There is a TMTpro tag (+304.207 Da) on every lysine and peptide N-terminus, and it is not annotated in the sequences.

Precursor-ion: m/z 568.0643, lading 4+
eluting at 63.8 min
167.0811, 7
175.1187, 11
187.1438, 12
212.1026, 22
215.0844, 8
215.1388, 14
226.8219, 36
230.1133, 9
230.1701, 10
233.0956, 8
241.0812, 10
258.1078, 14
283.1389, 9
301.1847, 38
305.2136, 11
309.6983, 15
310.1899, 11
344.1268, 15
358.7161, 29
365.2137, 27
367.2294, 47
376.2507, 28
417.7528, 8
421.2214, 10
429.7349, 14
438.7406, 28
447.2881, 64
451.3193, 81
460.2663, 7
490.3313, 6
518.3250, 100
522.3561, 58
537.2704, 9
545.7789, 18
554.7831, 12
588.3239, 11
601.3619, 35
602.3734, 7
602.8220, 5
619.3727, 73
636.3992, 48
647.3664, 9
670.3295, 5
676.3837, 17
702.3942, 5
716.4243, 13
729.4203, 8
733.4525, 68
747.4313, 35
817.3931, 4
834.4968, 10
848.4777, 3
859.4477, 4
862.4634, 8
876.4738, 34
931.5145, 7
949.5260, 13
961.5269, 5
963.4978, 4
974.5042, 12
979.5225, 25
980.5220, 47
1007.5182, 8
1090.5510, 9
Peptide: AAATQEMTLVDTPNAK (prob. 0.99)
Mods: only the fixed ones; Bond coverage: 13 of 15; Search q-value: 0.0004
Assignments: y1 at 451.3193, y2 at 522.3561, y3 at 636.3992, y4 at 733.4525, y4²⁺ at 367.2294, y5 at 834.4968, y5²⁺ at 417.7528, y6 at 949.5260, b1 at 376.2507, b2 at 447.2881, b3 at 518.3250, b4 at 619.3727, b5 at 747.4313, b6 at 876.4738, b7 at 1007.5182, y3-NH3²⁺ at 310.1899, y4-NH3 at 716.4243, y4-NH3²⁺ at 358.7161, y6-H2O at 931.5145, b4-H2O at 601.3619, b5-H2O at 729.4203, b6-NH3 at 859.4477, b8-H2O at 1090.5510, a3 at 490.3313, a6 at 848.4777, a7 at 979.5225, int. TL-CO at 187.1438, int. PN at 212.1026, int. MT-H2O at 215.0844, int. TL at 215.1388, int. TQ at 230.1133, int. MT at 233.0956, int. QE at 258.1078, int. PNA at 283.1389, cleaved tag at 305.2136

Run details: Digested with trypsin. Analysis was carried out on Orbitrap Fusion Lumos.